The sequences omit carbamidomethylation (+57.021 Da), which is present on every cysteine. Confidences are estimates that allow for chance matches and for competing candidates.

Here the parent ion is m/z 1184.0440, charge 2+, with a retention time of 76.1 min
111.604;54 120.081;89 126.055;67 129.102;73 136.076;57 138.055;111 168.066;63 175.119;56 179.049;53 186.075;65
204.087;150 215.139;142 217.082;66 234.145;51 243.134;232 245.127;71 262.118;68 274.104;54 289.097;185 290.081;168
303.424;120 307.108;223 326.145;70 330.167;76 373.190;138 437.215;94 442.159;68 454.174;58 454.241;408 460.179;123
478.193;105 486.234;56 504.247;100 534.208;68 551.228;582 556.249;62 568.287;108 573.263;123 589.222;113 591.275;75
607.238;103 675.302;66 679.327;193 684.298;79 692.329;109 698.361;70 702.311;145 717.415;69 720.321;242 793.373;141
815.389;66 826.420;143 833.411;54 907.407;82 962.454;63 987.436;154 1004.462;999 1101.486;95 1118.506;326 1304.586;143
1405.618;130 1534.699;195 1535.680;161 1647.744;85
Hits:
  IESEGGFIETWNPNNKPFQC	almost certain, 99%
Formula: C105H151N27O34S; Monoisotopic mass: 2366.0637 Da; Precursor error: +4.1 ppm; Intensity explained: 72%; Measured neutral mass: 2366.073 Da; Peptide ends: one end was not made by the enzyme
What each peak is: 120.081 = imm F; 179.049 = y1; 215.139 = a2; 217.082 = internal ES; 243.134 = b2; 245.127 = internal PF; 262.118 = internal GGF; 274.104 = internal SEG; 289.097 = y2-H2O; 290.081 = y2-NH3; 307.108 = y2; 326.145 = internal NPN; 330.167 = b3; 373.190 = internal PFQ; 454.174 = y3; 454.241 = internal PNNK; 534.208 = y4-NH3; 551.228 = y4; 573.263 = b6; 679.327 = y5; 692.329 = a7; 698.361 = internal PNNKPF; 702.311 = b7-H2O; 720.321 = b7; 793.373 = y6; 815.389 = b8-H2O; 833.411 = b8; 907.407 = y7; 962.454 = b9; 987.436 = y8-NH3; 1004.462 = y8; 1101.486 = y9-NH3; 1118.506 = y9; 1304.586 = y10; 1405.618 = y11; 1534.699 = y12; 1647.744 = y13

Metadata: The protease here was trypsin. Spectra were acquired by HCD fragmentation.